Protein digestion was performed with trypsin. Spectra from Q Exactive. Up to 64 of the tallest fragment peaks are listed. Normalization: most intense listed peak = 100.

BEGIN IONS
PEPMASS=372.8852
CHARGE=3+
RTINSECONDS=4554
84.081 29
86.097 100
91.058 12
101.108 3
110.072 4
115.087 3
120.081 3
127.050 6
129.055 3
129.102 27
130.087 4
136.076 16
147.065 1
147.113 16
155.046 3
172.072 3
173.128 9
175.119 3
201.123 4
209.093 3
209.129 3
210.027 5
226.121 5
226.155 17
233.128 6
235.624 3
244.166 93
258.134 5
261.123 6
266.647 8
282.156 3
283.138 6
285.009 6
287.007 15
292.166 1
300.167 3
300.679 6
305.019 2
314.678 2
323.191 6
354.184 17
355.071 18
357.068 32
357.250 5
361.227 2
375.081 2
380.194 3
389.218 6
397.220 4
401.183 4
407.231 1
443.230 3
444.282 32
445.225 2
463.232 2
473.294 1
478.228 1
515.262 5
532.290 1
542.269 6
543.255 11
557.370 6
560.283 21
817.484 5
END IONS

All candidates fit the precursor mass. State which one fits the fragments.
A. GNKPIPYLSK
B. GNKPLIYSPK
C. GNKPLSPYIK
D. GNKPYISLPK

(D)
Matching the b and y ions to the spectrum gives 6 for A, 7 for B, 6 for C and 11 for D.

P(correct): 0.99
Peak identities: 147.113 is y1 +K, 244.166 is y2 +P, 357.250 is y3 +L, 444.282 is y4 +S, 557.370 is y5 +I, 817.484 is y7 +PY, 473.294 is y8²⁺ +K, 172.072 is b2 +GN, 300.167 is b3 +K, 397.220 is b4 +P, 560.283 is b5 +Y, 129.102 is y1-H2O, 130.087 is y1-NH3, 226.155 is y2-H2O, 155.046 is b2-NH3, 282.156 is b3-H2O, 283.138 is b3-NH3, 380.194 is b4-NH3, 542.269 is b5-H2O, 543.255 is b5-NH3, 532.290 is a5, 173.128 is internal IS-CO, 201.123 is internal IS, 233.128 is internal PY-CO, 261.123 is internal PY, 389.218 is internal KPY, 84.081 is imm(K-NH3), 86.097 is imm(L/I), 101.108 is imm(K), 136.076 is imm(Y)